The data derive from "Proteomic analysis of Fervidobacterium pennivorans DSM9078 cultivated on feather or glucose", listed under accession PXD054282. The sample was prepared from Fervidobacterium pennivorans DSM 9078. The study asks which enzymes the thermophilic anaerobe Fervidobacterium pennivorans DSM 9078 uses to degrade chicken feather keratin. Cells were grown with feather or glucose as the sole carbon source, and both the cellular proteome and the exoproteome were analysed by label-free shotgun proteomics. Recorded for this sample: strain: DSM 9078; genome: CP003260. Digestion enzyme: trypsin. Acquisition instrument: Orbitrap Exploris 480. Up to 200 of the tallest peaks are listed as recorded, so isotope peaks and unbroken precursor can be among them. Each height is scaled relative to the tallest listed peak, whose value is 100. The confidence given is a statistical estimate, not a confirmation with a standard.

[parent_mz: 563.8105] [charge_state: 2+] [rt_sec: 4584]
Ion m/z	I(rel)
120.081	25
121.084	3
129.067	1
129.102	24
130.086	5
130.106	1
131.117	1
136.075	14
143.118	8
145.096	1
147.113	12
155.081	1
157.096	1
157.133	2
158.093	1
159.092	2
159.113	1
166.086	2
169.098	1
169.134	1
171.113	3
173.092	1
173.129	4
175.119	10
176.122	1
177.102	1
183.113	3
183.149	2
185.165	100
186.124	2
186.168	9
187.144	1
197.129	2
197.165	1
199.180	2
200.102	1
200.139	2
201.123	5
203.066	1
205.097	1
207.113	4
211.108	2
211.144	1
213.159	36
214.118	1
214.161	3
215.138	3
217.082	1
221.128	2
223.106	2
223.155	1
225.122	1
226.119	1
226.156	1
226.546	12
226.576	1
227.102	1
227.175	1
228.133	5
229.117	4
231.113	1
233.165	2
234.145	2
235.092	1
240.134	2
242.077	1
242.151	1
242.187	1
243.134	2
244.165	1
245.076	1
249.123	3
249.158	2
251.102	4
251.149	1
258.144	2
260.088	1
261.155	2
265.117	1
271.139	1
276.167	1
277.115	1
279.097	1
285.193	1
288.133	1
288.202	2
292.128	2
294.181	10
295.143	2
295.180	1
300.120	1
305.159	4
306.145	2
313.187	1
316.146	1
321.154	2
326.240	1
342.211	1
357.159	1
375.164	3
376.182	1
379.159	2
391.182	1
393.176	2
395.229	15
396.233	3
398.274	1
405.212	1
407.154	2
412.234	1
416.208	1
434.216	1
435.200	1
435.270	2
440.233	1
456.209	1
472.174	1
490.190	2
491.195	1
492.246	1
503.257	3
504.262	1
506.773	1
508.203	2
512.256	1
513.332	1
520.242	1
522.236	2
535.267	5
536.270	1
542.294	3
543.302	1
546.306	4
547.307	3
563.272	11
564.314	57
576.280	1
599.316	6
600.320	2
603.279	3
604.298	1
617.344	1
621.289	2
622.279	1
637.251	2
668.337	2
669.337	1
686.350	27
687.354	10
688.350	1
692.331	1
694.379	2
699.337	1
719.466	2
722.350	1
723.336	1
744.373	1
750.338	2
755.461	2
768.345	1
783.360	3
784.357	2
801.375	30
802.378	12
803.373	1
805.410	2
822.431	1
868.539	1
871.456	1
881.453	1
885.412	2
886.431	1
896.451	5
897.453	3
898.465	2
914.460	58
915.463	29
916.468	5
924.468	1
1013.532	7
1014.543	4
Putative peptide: LVLDSGFTFK
Confidence: near certain, 99%
Elemental formula: C54H83N11O15; Theoretical neutral mass: 1125.6070 Da; Mass error: -0.5 ppm; Matched intensity: 61%; Protein match: Uncharacterized protein (Ferpe_1694, H9UE09); Cleavage: one end was not made by the enzyme; Order not fixed by the main ion series: none
Assignments: 185.165 a2 | 914.460 y8 | 213.159 b2 | 801.375 y7 | 915.463 y8 isotope | 686.350 y6 | 120.081 immonium F | 129.102 y1-H2O | 395.229 y3 | 147.113 y1 | 802.378 y7 isotope | 294.181 y2 | 687.354 y6 isotope | 186.168 a2 isotope | 1013.532 y9 | 599.316 y5 | 201.123 int(LD-CO) | 130.086 y1-NH3 | 916.468 y8 2nd isotope | 896.451 y8-H2O | 1014.543 y9 isotope | 229.117 int(LD) | 897.453 y8-H2O isotope | 249.123 int(FT) | 214.161 b2 isotope | 542.294 y4 | 121.084 immonium F isotope | 783.360 y7-H2O | 396.233 y3 isotope | 221.128 int(FT-CO) | 668.337 y6-H2O | 292.128 int(SGF) | 393.176 int(SGFT) | 407.154 int(DSGF) | 784.357 y7-H2O isotope | 306.145 int(GFT) | 600.320 y5 isotope | 669.337 y6-H2O isotope | 203.066 int(DS) | 288.133 int(GFT-H2O) | 543.302 y4 isotope | 130.106 y1-H2O isotope | 177.102 int(GF-CO) | 231.113 int(FT-H2O) | 205.097 int(GF) | 242.077 int(DSG-H2O) | 326.240 b3 | 260.088 int(DSG)